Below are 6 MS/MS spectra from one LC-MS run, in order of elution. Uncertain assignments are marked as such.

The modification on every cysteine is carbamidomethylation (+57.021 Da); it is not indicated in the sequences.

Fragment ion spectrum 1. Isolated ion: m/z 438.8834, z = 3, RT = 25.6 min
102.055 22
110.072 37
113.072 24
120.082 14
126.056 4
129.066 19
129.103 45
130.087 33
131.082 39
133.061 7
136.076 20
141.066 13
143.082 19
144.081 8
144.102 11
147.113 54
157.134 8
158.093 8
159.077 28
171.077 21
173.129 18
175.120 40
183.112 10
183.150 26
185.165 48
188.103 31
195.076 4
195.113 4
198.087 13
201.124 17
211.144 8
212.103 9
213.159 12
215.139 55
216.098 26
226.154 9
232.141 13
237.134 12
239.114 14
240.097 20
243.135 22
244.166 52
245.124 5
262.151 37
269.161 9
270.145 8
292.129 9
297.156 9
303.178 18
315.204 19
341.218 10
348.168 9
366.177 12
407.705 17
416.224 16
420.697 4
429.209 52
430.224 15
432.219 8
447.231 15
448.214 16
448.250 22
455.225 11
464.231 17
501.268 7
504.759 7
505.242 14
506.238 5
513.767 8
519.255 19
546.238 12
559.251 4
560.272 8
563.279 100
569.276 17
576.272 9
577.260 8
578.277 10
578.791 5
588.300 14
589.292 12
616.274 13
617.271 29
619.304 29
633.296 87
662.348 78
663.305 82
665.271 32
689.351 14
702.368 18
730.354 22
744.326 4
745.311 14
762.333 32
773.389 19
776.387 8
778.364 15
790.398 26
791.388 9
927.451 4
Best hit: GTEVHTTSADAPK at M+1
Certainty: 99%
Alternative assignments: -
Matched peaks: {"147.113": "y1", "244.166": "y2", "129.103": "y1-H2O", "131.082": "a2", "110.072": "imm(H)", "130.087": "y1-NH3", "159.077": "b2", "790.398": "y8", "102.055": "imm(E)", "315.204": "y3", "464.231": "y9^2", "569.276": "y11-H2O^2", "689.351": "y7", "588.300": "y6", "141.066": "b2-H2O", "366.177": "internal-EVH", "455.225": "y9-H2O^2", "348.168": "internal-EVH-H2O", "226.154": "y2-H2O", "513.767": "y10^2", "501.268": "y5", "504.759": "y10-H2O^2", "506.238": "b5-H2O", "927.451": "y9"}

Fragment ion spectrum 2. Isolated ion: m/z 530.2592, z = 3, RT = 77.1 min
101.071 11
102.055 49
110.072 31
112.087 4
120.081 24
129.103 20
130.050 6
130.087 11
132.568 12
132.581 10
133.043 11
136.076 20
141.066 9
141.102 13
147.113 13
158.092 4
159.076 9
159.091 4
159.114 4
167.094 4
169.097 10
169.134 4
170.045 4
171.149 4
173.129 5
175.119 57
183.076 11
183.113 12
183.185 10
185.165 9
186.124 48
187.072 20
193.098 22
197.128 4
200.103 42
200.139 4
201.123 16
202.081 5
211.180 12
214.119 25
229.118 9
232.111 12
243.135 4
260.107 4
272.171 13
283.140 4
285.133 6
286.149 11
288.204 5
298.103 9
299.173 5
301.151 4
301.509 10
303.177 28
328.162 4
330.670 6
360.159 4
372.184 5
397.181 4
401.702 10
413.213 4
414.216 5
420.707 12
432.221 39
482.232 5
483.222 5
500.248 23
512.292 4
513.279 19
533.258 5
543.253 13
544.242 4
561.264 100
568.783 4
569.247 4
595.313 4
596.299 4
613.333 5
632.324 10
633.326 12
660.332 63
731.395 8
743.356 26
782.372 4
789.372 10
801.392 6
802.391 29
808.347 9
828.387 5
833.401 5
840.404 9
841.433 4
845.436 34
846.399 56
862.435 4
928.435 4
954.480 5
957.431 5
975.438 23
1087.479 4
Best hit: AQVNSLEGEVEEQR at M+1
Certainty: 99%
Alternative assignments: -
Matched peaks: {"561.264": "y4", "660.332": "y5", "175.119": "y1", "846.399": "y7", "102.055": "imm(E)", "186.124": "internal-VN-CO", "200.103": "b2", "432.221": "y3", "303.177": "y2", "214.119": "internal-VN", "975.438": "y8", "500.248": "b5", "187.072": "internal-EG", "201.123": "internal-SL", "543.253": "y4-H2O", "183.113": "internal-SL-H2O", "101.071": "imm(Q)", "183.076": "b2-NH3", "286.149": "y2-NH3", "789.372": "y6", "229.118": "internal-EV", "159.076": "internal-EG-CO", "330.670": "y5^2", "173.129": "internal-SL-CO", "828.387": "y7-H2O", "202.081": "internal-NS", "613.333": "b6", "957.431": "y8-H2O", "414.216": "y3-H2O", "482.232": "b5-H2O", "483.222": "b5-NH3", "299.173": "b3", "301.151": "internal-VNS", "782.372": "b8-NH3", "596.299": "b6-NH3", "158.092": "y1-NH3", "928.435": "b9", "413.213": "b4", "544.242": "y4-NH3", "283.140": "internal-VNS-H2O", "243.135": "internal-LE", "112.087": "imm(R-NH3)"}

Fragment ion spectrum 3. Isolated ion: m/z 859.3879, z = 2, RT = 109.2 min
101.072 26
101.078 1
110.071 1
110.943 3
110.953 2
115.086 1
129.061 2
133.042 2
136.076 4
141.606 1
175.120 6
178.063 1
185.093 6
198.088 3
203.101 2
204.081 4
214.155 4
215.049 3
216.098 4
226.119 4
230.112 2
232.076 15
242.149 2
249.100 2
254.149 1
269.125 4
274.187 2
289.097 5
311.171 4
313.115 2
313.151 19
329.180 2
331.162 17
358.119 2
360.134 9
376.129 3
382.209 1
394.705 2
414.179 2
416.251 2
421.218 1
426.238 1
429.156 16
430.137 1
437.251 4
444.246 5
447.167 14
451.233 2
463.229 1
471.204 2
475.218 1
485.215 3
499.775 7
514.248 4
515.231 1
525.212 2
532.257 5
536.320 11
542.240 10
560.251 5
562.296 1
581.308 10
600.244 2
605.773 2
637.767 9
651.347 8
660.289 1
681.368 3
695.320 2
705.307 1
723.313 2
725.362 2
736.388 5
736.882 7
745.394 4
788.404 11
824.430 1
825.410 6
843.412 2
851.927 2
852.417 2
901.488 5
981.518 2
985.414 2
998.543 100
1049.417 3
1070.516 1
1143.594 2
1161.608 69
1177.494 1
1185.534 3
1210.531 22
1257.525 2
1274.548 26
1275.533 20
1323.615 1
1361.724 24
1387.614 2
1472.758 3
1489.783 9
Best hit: TTQIPQW[+3.9949]CVDYM[+15.9949]R
Certainty: 90%
Alternative assignments: -
Matched peaks: {"101.072": "imm(Q)", "1210.531": "y9-CH4SO", "313.151": "b3-H2O", "331.162": "b3", "637.767": "y9^2", "651.347": "b6-H2O", "185.093": "b2-H2O", "175.120": "y1", "444.246": "b4", "136.076": "imm(Y)", "1049.417": "y7", "485.215": "y3", "605.773": "y9-CH4SO^2", "416.251": "a4", "525.212": "y7^2", "203.101": "b2", "133.042": "imm(C(cam))", "600.244": "y4", "1387.614": "y10", "985.414": "y7-CH4SO", "421.218": "y3-CH4SO", "1323.615": "y10-CH4SO", "426.238": "b4-H2O"}

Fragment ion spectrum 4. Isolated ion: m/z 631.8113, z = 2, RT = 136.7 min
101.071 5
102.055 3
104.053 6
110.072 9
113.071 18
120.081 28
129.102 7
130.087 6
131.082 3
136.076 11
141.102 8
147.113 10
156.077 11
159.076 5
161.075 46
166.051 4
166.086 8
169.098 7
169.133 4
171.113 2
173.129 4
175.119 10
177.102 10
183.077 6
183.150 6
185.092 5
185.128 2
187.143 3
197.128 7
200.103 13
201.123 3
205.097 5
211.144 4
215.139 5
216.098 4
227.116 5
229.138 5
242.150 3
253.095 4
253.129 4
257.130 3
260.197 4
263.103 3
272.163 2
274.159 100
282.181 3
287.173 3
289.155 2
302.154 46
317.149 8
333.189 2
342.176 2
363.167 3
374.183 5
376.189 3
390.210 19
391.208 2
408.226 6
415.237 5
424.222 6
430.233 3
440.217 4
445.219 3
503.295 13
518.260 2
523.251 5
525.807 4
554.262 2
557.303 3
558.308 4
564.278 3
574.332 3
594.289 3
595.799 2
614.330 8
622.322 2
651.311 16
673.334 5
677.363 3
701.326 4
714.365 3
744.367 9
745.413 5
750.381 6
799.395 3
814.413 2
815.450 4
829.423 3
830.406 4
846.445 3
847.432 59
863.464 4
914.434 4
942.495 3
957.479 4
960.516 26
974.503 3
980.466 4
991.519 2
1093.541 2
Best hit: GFTGGVADLAFAH
Certainty: 90%
Alternative assignments: -
Matched peaks: {"120.081": "imm(F)", "156.077": "y1", "177.102": "a2", "744.367": "y7", "110.072": "imm(H)", "227.116": "y2", "205.097": "b2", "374.183": "y3", "673.334": "y6", "957.479": "y10", "558.308": "y5", "445.219": "y4", "363.167": "b4", "594.289": "y12-H2O^2"}

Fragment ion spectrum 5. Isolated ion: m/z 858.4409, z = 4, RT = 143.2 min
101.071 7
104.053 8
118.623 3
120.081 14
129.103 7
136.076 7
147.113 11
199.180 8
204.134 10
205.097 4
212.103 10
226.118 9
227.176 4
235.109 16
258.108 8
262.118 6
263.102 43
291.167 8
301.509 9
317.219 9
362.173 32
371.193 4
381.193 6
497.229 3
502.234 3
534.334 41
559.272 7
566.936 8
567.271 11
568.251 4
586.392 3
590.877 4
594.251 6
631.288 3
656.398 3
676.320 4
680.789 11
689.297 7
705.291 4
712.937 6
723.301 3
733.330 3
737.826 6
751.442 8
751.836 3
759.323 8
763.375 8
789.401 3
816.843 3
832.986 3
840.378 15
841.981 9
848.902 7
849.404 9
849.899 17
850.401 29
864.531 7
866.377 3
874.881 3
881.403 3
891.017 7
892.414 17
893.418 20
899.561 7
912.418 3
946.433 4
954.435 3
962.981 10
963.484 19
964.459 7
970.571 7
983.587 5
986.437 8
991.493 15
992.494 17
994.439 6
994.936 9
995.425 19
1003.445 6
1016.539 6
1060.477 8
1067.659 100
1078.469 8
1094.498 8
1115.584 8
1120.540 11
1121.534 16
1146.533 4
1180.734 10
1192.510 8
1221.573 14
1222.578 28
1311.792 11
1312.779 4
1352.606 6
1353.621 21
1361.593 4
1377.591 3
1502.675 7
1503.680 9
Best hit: GGPPGQFHDNANGGQNGTVQEIMIPAGKAGLVIGK at M+1
Certainty: 55%
Alternative assignments: something unlisted, 45%
Matched peaks: {"120.081": "imm(F)", "147.113": "y1", "212.103": "b3", "204.134": "y2", "317.219": "y3", "1078.469": "b11", "104.053": "imm(M)", "1192.510": "b12", "101.071": "imm(Q)", "129.103": "y1-H2O", "586.392": "y6"}

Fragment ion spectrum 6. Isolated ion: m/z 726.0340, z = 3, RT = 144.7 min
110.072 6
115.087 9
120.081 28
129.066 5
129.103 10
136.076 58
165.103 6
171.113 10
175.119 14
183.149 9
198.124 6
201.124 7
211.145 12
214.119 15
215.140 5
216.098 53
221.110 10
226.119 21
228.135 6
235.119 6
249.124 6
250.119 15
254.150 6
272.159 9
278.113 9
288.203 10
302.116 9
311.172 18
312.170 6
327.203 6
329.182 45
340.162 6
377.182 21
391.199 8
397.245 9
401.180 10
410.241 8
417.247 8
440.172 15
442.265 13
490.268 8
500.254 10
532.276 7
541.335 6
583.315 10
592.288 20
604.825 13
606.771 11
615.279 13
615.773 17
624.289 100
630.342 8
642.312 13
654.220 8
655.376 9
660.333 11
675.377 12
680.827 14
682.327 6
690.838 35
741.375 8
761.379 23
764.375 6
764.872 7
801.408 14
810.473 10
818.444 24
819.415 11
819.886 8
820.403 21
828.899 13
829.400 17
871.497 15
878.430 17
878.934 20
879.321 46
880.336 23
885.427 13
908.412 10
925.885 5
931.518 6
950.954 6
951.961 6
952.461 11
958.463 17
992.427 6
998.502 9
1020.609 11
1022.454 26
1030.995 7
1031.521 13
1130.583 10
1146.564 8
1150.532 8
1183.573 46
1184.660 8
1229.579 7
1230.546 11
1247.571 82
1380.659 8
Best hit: LGTFVEFPHDCPVSASALAR at M+2
Certainty: 99%
Alternative assignments: -
Matched peaks: {"329.182": "y7-H2O^2", "690.838": "y13^2", "120.081": "imm(F)", "878.934": "y16^2 M+1", "829.400": "b15^2", "878.430": "y16^2", "871.497": "y9", "175.119": "y1", "642.312": "y12^2", "1031.521": "y10", "828.899": "y15^2", "675.377": "y7", "952.461": "y17^2 M+1", "908.412": "b17^2", "171.113": "b2", "272.159": "b3", "1146.564": "y11", "1380.659": "y13", "819.886": "y15-H2O^2", "764.872": "y14^2 M+1", "1030.995": "y19^2", "951.961": "y17^2", "254.150": "b3-H2O", "682.327": "y13-NH3^2", "764.375": "y14^2", "110.072": "imm(H)"}

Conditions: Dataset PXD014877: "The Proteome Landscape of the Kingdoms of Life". The proteins had been digested by trypsin. The spectra come from Q Exactive, and fragmentation was by HCD.